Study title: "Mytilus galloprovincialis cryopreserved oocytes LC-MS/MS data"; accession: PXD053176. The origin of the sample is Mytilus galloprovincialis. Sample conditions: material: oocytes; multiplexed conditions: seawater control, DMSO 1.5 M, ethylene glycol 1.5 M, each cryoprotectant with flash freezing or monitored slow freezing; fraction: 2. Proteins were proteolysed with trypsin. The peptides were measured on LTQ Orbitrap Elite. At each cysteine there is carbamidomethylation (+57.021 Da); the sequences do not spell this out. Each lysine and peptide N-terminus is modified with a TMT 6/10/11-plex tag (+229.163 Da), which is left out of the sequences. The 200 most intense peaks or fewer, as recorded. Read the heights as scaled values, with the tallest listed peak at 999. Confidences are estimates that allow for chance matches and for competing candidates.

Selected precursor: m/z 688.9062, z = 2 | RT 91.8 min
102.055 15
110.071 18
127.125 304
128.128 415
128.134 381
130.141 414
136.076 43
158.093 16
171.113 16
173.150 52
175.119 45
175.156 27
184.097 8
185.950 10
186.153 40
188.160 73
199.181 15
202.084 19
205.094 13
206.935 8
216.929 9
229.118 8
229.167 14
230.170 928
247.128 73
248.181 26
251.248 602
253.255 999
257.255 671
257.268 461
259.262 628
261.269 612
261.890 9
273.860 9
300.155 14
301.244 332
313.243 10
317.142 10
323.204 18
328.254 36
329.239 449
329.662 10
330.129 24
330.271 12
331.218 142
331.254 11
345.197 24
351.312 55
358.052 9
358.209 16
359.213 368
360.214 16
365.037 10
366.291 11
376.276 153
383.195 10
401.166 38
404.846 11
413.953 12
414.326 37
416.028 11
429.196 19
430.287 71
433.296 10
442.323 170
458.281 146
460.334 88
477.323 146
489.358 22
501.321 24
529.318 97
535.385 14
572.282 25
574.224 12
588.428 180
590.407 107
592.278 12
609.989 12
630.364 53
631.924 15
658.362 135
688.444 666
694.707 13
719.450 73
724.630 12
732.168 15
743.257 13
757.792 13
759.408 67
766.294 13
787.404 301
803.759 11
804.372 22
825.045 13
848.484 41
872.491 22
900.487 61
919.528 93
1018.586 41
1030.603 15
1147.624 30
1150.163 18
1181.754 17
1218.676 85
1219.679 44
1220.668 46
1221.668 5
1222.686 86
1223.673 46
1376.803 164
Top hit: EVAEEITK
How sure: 99%
Backbone bonds with an ion: 7 of 7
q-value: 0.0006
From protein: Uncharacterized protein (MGAL_10B010576, A0A8B6FXI8)
Residues: 120-127
Protein's organism: Mytilus galloprovincialis
Precursor neutral mass: 1375.798 Da
Stretches of unproven order: none
Peaks accounted for: 102.055 [Imm-E], 127.125 [reporter ion], 128.128 [reporter ion], 128.134 [reporter ion], 130.141 [reporter ion], 230.170 [intact tag], 300.155 [internal VAE], 330.129 [internal AEE], 331.218 [a1], 359.213 [b1], 360.214 [b1 M+1], 376.276 [y1], 429.196 [internal VAEE], 430.287 [a2], 458.281 [b2], 477.323 [y2], 501.321 [a3], 529.318 [b3], 590.407 [y3], 630.364 [a4], 658.362 [b4], 719.450 [y4], 759.408 [a5], 787.404 [b5], 872.491 [a6], 900.487 [b6], 919.528 [y6], 1376.803 [prec]